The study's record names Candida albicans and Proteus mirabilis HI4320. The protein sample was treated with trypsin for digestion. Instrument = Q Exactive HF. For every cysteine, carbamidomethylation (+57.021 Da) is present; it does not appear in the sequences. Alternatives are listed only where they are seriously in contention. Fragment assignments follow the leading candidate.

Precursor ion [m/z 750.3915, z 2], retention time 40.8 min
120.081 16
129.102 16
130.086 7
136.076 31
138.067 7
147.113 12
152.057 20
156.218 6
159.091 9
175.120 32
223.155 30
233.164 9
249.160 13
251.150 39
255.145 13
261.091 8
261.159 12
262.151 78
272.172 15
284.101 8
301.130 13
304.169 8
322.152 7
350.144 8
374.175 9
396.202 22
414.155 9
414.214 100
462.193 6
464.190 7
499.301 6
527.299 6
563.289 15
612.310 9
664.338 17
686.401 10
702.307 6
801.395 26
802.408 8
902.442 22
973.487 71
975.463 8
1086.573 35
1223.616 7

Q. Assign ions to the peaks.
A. 175.120 [y1+ +R], 272.172 [y2+ +P], 563.289 [y5+ +SGF], 664.338 [y6+ +T], 801.395 [y7+ +H], 902.442 [y8+ +T], 973.487 [y9+ +A], 1086.573 [y10+ +L], 1223.616 [y11+ +H], 612.310 [y11++], 414.214 [b3+ +LYH], 527.299 [b4+ +L], 255.145 [y2-NH3+], 396.202 [b3-H2O+], 249.160 [a2+], 499.301 [a4+], 223.155 [int(HL-CO)], 251.150 [int(HL)], 301.130 [int(YH)], 120.081 [imm F], 136.076 [imm Y]

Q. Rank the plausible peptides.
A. LYHLATHTSGFPR - 0.99

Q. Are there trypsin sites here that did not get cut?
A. No missed cleavages.

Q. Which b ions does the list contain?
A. b3 and b4.

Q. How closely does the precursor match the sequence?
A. Referenced to the computed m/z of 750.3913, the error is +0.2 ppm.

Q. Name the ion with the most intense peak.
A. Peak at m/z 414.214, assigned b3+: the first 3 residues (LYH), charge 1+.